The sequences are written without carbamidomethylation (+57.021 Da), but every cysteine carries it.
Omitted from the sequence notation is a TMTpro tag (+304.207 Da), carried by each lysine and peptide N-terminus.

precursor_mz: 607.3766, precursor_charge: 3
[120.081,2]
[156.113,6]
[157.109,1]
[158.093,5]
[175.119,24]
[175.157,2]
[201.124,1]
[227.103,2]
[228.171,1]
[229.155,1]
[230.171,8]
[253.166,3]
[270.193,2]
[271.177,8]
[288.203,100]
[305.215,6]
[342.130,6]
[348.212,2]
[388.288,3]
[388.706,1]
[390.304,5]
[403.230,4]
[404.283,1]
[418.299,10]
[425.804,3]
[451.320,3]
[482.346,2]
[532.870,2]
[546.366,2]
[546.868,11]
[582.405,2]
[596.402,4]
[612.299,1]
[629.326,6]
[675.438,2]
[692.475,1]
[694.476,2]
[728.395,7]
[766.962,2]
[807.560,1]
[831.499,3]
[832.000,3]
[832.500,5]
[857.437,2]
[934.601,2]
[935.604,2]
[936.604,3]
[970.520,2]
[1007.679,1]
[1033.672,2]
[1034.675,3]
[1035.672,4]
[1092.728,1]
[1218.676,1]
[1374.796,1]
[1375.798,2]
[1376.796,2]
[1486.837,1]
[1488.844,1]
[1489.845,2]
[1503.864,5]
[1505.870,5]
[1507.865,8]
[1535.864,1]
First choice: IKLEVPEDLR
How sure: confident
Calculated mass: 1819.1064 Da | Matched intensity: 67% | Backbone bonds with an ion: 8 of 9 | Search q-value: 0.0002 | Observed mass: 1819.108 Da | Order not fixed by the main ion series: P6-E7
Identified fragments: 157.109 y(1)-H2O; 158.093 y(1)-NH3; 175.119 y(1); 227.103 int. PE; 270.193 y(2)-H2O; 271.177 y(2)-NH3; 288.203 y(2); 305.215 tag ion; 342.130 int. PED; 390.304 a(1); 403.230 y(3); 418.299 b(1); 425.804 b(2)^2+; 482.346 b(3)^2+; 546.868 b(4)^2+; 596.402 b(5)^2+; 612.299 y(5)-NH3; 629.326 y(5); 675.438 int. KLE; 728.395 y(6); 766.962 b(8)^2+; 857.437 y(7); 970.520 y(8); 1092.728 b(4)

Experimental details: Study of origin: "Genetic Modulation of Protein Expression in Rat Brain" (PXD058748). The sample was obtained from Rattus norvegicus. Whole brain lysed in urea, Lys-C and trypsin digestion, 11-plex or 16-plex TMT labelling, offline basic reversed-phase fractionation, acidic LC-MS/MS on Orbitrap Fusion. Protease for the digest: trypsin. MS/MS on Orbitrap Fusion, fragmentation by HCD.